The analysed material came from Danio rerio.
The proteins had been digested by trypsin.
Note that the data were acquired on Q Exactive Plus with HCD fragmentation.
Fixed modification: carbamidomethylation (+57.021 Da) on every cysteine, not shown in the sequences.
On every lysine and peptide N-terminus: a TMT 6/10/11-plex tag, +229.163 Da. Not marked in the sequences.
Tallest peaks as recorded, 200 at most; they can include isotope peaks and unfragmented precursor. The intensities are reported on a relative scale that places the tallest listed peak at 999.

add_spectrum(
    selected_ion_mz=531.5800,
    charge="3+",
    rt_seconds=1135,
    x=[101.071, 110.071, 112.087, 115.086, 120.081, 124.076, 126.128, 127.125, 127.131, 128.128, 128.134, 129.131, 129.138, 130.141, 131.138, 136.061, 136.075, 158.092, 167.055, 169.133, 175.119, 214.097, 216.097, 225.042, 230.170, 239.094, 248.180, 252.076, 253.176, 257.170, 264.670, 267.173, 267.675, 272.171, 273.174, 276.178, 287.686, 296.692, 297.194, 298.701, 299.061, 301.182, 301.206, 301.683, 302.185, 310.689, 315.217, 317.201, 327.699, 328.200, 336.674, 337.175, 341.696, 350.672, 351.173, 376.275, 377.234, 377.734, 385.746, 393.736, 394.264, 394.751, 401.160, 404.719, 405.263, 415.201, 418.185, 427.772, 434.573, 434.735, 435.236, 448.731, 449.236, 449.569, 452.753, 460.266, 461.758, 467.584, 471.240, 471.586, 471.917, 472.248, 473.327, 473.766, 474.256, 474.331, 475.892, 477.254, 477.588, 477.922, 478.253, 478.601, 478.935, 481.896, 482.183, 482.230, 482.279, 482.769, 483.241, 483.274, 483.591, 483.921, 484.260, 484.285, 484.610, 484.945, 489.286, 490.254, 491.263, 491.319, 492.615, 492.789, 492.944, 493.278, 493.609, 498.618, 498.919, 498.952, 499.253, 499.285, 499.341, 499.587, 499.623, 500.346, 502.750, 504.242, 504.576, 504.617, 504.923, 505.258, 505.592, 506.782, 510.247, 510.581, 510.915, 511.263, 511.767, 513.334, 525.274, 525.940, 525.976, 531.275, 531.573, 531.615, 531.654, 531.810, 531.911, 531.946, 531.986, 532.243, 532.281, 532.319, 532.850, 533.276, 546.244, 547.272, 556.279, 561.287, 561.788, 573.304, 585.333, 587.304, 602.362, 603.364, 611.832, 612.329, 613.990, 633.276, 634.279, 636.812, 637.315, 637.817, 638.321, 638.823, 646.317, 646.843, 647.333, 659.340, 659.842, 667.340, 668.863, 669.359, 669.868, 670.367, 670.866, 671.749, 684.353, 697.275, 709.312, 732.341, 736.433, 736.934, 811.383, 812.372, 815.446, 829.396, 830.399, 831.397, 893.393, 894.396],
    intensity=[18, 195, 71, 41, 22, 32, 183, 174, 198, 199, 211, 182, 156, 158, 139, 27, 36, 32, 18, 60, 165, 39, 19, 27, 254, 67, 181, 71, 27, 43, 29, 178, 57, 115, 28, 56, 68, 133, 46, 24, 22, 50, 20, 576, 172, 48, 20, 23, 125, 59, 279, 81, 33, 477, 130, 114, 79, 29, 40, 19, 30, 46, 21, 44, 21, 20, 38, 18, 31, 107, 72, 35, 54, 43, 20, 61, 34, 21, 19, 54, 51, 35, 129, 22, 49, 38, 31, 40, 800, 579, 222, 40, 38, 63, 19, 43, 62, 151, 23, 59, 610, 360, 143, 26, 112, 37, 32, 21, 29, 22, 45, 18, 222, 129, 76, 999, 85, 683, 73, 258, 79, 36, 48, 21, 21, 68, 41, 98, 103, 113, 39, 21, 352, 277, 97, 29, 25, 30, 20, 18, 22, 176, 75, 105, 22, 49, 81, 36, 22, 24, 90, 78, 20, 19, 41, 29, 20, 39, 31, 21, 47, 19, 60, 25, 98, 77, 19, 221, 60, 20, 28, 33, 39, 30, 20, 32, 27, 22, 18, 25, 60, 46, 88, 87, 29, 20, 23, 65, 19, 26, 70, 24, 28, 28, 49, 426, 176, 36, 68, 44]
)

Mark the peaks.
301.683 b3-H3PO4(2+), 350.672 b3(2+), 829.396 y7-CH4SO, 510.247 prec-CH4SO(3+), 510.581 prec-CH4SO(3+) iso1, 230.170 cleaved tag, 633.276 y5-CH4SO, 128.134 reporter ion, 128.128 reporter ion, 127.131 reporter ion, 126.128 reporter ion, 129.131 reporter ion, 267.173 b2(2+), 830.399 y7-CH4SO iso1, 127.125 reporter ion, 302.185 b3-H3PO4(2+) iso1, 175.119 y1, 130.141 reporter ion, 129.138 reporter ion, 131.138 reporter ion, 351.173 b3(2+) iso1, 510.915 prec-CH4SO(3+) iso2, 498.919 prec-H3PO4(3+), 377.234 b1, 499.253 prec-H3PO4(3+) iso1, 112.087 imm(R-NH3), 893.393 y7, 697.275 y5, 602.362 b3-H3PO4, 634.279 y5-CH4SO iso1, 267.675 b2(2+) iso1, 894.396 y7 iso1, 546.244 y4-CH4SO, 418.185 y3-CH4SO, 499.587 prec-H3PO4(3+) iso2, 831.397 y7-CH4SO iso2, 448.731 b5(2+), 158.092 y1-NH3, 547.272 b7-H2O(2+), 732.341 y6-CH4SO, 603.364 b3-H3PO4 iso1, 483.241 b6-H2O(2+), 120.081 imm(F), 556.279 b7(2+), 482.183 y3, 587.304 b8-H3PO4(2+), 101.071 imm(Q)

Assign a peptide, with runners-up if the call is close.
* FRS(ph)PVSQCM(ox)R (95%)

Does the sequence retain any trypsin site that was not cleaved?
Total missed: 1 (after R2).

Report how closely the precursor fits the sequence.
The calculated m/z equals 531.5807; accordingly, the error equals -1.4 ppm.